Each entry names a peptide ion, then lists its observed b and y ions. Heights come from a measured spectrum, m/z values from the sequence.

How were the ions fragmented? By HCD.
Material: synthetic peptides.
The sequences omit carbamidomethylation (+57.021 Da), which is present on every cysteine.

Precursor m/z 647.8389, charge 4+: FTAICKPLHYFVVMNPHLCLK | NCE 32
147.1128 ... 27 <y1>
249.1234 ... 47 <b2>
260.1969 ... 10 <y2>
320.1605 ... 14 <b3>
335.6889 ... 18 <y5²⁺>
384.2153 ... 51 <y6²⁺>
420.2275 ... 31 <y3>
433.2445 ... 10 <b4>
441.2367 ... 8 <y7²⁺>
506.7570 ... 20 <y8²⁺>
533.3116 ... 31 <y4>
534.7866 ... 18 <b9²⁺>
553.2829 ... 14 <y13³⁺>
556.2912 ... 16 <y9²⁺>
605.8254 ... 20 <y10²⁺>
616.3182 ... 22 <b10²⁺>
623.3285 ... 16 <y15³⁺>
666.0269 ... 10 <y16³⁺>
670.3705 ... 31 <y5>
679.3596 ... 12 <y11²⁺>
689.8525 ... 12 <b11²⁺>
719.3704 ... 37 <y17³⁺>
739.3867 ... 22 <b12²⁺>
757.0651 ... 25 <y18³⁺>
760.8912 ... 14 <y12²⁺>
767.4233 ... 100 <y6>
777.0529 ... 6 <b19³⁺>
780.7441 ... 39 <y19³⁺>
788.9209 ... 14 <b13²⁺>
814.4267 ... 16 <y20³⁺>
814.7476 ... 20 <b20³⁺>
818.4229 ... 8 <b7>
829.4207 ... 12 <y13²⁺>
854.4411 ... 6 <b14²⁺>
881.4662 ... 37 <y7>
934.4891 ... 47 <y15²⁺>
998.5366 ... 8 <y16²⁺>
1012.5067 ... 51 <y8>
1028.5184 ... 6 <b17²⁺>
1078.5519 ... 18 <y17²⁺>
1111.5751 ... 47 <y9>
1210.6436 ... 24 <y10>
1357.7119 ... 18 <y11>
1520.7753 ... 10 <y12>

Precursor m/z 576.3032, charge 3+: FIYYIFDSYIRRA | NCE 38
246.1561 ... 6 <y2>
261.1598 ... 29 <b2>
383.2219 ... 83 <y6²⁺>
402.2572 ... 2 <y3>
424.2231 ... 4 <b3>
440.7354 ... 5 <y7²⁺>
514.2696 ... 20 <y8²⁺>
570.8116 ... 38 <y9²⁺>
652.3433 ... 45 <y10²⁺>
678.4045 ... 2 <y5>
733.8750 ... 100 <y11²⁺>
765.4366 ... 13 <y6>
790.4170 ... 7 <y12²⁺>
880.4636 ... 4 <y7>
1027.5320 ... 7 <y8>
1140.6160 ... 3 <y9>

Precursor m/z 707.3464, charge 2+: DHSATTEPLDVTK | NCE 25
147.1128 ... 6 <y1>
248.1605 ... 15 <y2>
253.0931 ... 100 <b2>
340.1252 ... 25 <b3>
347.2289 ... 10 <y3>
411.1623 ... 15 <b4>
462.2558 ... 6 <y4>
512.2100 ... 12 <b5>
534.2357 ... 2 <b10²⁺>
613.2576 ... 4 <b6>
634.2937 ... 2 <b12²⁺>
649.8329 ... 23 <y12²⁺>
672.3926 ... 29 <y6>
742.3002 ... 17 <b7>
801.4352 ... 10 <y7>
902.4829 ... 19 <y8>
952.4371 ... 2 <b9>
1003.5306 ... 31 <y9>
1067.4640 ... 8 <b10>
1074.5677 ... 29 <y10>
1161.5997 ... 67 <y11>
1166.5323 ... 8 <b11>
1267.5801 ... 2 <b12>

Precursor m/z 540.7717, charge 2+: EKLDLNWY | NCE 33
182.0812 ... 100 <y1>
258.1448 ... 9 <b2>
368.1605 ... 23 <y2>
371.2289 ... 17 <b3>
450.2347 ... 12 <b7²⁺>
482.2034 ... 3 <y3>
486.2558 ... 15 <b4>
599.3399 ... 9 <b5>
713.3828 ... 27 <b6>
899.4622 ... 8 <b7>

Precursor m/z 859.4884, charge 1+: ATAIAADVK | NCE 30
147.1128 ... 24 <y1>
173.0921 ... 7 <b2>
244.1292 ... 29 <b3>
246.1812 ... 63 <y2>
357.2133 ... 70 <b4>
361.2082 ... 52 <y3>
428.2504 ... 51 <b5>
432.2453 ... 64 <y4>
499.2875 ... 26 <b6>
503.2824 ... 100 <y5>
614.3144 ... 79 <b7>
616.3665 ... 28 <y6>
687.4036 ... 24 <y7>
713.3828 ... 24 <b8>